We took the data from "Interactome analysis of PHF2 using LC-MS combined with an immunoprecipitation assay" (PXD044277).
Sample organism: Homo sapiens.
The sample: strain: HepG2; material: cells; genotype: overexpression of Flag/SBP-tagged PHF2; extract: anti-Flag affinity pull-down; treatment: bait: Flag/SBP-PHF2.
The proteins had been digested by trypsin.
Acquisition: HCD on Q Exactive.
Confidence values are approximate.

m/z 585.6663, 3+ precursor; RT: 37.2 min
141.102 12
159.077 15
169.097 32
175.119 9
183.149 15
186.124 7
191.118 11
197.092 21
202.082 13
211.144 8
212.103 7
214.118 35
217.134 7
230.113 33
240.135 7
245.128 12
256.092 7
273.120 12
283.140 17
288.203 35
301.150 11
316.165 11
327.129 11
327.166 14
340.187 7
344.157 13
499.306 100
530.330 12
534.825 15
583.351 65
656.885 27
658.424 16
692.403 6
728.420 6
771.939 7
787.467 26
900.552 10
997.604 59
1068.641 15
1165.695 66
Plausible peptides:
* AAASAVSVLLVAAE[+57.0215]RNR (0.35)
Measured neutral mass: 1753.977 Da
Fragment assignments: y1 = 175.119, y4(2+) = 316.165, y12(2+) = 692.403, b3 = 214.118, b4 = 301.150, b4-H2O = 283.140, a3 = 186.124